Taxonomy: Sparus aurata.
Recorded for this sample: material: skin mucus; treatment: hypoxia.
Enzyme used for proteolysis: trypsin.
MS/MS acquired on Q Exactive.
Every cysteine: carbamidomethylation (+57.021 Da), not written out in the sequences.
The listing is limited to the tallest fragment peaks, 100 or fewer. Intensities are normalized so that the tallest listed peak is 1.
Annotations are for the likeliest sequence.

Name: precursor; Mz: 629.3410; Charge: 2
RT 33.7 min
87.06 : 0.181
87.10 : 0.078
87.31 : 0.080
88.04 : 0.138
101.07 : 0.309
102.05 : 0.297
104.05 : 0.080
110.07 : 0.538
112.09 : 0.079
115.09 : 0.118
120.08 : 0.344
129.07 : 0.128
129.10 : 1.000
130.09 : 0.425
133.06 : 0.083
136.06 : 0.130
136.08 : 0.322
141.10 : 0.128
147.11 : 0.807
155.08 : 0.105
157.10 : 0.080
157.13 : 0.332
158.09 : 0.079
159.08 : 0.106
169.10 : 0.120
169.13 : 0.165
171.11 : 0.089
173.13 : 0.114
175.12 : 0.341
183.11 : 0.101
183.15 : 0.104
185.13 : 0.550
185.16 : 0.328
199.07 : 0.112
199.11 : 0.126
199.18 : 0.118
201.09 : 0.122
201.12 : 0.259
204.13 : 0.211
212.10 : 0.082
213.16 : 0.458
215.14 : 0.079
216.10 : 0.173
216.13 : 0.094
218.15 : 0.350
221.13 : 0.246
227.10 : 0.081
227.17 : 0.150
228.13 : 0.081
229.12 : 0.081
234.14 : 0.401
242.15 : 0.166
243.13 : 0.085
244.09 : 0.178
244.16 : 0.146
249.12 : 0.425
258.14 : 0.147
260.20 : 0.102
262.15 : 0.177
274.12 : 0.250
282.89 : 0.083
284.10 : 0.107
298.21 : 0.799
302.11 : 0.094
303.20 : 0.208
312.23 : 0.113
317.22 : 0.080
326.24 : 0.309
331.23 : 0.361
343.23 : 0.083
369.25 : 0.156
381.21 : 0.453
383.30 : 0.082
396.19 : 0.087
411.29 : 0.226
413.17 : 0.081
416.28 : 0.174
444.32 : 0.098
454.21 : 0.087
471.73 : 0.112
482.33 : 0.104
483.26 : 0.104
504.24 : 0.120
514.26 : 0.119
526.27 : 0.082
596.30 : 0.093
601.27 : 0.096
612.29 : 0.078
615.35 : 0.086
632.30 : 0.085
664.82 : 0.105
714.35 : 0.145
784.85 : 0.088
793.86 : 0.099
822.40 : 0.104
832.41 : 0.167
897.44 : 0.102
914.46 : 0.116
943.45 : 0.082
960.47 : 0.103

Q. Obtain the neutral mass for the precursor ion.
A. Subtract 1.00728 from the m/z and multiply the result by 2: 1256.667 Da.

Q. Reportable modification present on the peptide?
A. No, there is none to report.

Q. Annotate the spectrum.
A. 147.11 (y1), 504.24 (y4), 632.30 (y5), 832.41 (y7), 960.47 (y8), 185.13 (b2), 298.21 (b3), 129.10 (y1-H2O), 130.09 (y1-NH3), 943.45 (y8-NH3), 471.73 (y8-H2O^2), 157.13 (a2), 87.06 (imm(N)), 88.04 (imm(D)), 101.07 (imm(Q))

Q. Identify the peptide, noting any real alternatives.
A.
#1 AIIQTVQNQDK (very strong, 99%)

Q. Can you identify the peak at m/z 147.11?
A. The peak at m/z 147.11 belongs to y1, i.e. the last residue (K), charge 1+.

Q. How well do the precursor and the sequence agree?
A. Calculated m/z 629.3435 implies an error of -4.0 ppm.

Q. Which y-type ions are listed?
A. y1, y4, y5, y7 and y8.